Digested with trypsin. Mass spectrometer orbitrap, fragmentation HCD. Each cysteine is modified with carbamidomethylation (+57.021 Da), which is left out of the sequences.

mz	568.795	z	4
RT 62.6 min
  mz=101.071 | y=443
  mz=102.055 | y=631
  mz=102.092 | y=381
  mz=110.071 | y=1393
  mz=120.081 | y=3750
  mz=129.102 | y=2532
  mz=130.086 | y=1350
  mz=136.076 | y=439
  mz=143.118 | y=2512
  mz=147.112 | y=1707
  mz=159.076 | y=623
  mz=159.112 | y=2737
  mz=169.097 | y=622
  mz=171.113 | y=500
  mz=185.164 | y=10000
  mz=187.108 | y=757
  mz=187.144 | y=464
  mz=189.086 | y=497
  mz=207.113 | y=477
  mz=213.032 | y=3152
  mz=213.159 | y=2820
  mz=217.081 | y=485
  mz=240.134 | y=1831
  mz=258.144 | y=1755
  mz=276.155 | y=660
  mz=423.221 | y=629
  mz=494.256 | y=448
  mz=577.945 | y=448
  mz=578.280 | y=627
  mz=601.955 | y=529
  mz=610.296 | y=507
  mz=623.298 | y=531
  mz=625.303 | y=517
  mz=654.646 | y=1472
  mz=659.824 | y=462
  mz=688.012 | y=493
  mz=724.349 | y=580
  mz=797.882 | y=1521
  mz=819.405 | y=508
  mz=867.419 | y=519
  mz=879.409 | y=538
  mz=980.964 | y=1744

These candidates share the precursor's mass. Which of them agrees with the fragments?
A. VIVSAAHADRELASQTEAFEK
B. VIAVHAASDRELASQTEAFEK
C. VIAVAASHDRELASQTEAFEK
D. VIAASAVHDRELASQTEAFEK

A
Matched b and y ions stand at 11 for A, 7 for B, 7 for C and 7 for D.

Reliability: 0.99
Peak identities: 101.071 (immonium Q) | 102.055 (immonium E) | 110.071 (immonium H) | 120.081 (immonium F) | 129.102 (y1-18) | 130.086 (y1-17) | 147.112 (y1) | 159.076 (internal SA) | 159.112 (internal VS-28) | 169.097 (internal VS-18) | 185.164 (a2) | 187.108 (internal VS) | 213.159 (b2) | 258.144 (y2-18) | 276.155 (y2) | 423.221 (y3) | 494.256 (y4) | 577.945 (y15(3+)) | 578.280 (y15(3+) 13C) | 623.298 (y5) | 625.303 (y17(3+)) | 724.349 (y6) | 797.882 (y14(2+)) | 980.964 (y18(2+))